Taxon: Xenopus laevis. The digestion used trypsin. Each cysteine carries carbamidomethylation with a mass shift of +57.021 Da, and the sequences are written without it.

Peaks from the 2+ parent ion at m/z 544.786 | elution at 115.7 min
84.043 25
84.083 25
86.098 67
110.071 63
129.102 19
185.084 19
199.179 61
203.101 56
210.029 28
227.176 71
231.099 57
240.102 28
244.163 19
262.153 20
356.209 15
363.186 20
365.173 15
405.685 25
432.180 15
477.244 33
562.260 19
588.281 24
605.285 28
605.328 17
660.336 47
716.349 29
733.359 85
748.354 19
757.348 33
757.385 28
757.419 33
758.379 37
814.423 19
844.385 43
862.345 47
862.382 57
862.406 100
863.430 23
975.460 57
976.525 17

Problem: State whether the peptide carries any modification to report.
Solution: No, nothing to report.

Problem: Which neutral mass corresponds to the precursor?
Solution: In daltons, 1087.557, from (m/z − 1.00728) × 2.

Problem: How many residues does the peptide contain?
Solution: 9 residues.

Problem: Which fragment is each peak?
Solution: 262.153: y2 +SR; 363.186: y3 +T; 477.244: y4 +N; 605.285: y5 +Q; 733.359: y6 +Q; 862.406: y7 +E; 975.460: y8 +L; 227.176: b2 +IL; 356.209: b3 +E; 588.281: y5-NH3; 716.349: y6-NH3; 844.385: y7-H2O; 199.179: a2; 84.043: immonium E-H2O; 86.098: immonium L/I

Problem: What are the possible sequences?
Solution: ILEQQNTSR [90%]

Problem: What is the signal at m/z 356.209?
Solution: m/z 356.209 is identified as b3, representing the first 3 residues (ILE), charge 1+.

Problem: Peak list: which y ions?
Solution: y2, y3, y4, y5, y6, y7 and y8.

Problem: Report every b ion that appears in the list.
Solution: b2 and b3.